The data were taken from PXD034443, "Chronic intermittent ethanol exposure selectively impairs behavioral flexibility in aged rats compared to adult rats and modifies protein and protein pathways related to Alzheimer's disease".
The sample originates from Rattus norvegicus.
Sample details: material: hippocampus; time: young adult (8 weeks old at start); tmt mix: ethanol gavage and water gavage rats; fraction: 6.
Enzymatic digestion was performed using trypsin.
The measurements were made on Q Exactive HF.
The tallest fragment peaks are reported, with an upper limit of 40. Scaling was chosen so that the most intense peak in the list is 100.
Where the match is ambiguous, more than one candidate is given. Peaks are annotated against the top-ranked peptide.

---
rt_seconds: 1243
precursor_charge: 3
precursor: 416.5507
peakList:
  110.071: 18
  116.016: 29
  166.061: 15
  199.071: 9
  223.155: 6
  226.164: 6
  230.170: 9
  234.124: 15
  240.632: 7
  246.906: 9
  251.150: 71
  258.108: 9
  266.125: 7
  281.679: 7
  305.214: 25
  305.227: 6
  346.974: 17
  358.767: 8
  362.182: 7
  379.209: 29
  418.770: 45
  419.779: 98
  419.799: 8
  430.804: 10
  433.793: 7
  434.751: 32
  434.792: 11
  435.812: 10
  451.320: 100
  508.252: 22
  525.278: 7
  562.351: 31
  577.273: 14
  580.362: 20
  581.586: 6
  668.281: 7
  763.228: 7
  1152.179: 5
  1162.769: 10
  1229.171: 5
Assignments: [(110.071, "imm. H"), (223.155, "a2"), (226.164, "y1(2+)"), (251.150, "b2"), (258.108, "internal-QE"), (266.125, "internal-HQ"), (281.679, "y2-H2O(2+)"), (305.214, "tag ion"), (362.182, "b3-NH3"), (379.209, "b3"), (451.320, "y1"), (508.252, "b4"), (562.351, "y2-H2O"), (580.362, "y2"), (668.281, "b5")]
Proposed peptides:
#1 LHQEC[Carbamidomethyl]EK[TMTpro] 0.98
Mods: carbamidomethylation on C5 and a TMTpro tag on K7; Calculated monoisotopic mass: 1246.6301 Da; Explained intensity: 48%; Bonds covered: 5 of 6; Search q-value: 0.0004; Protein match: Heat shock protein 105 kDa (Hsph1, Q66HA8); Residues: 266-272; Taxon: Rattus norvegicus; Measured neutral mass: 1246.630 Da; Stretches of unproven order: L1-H2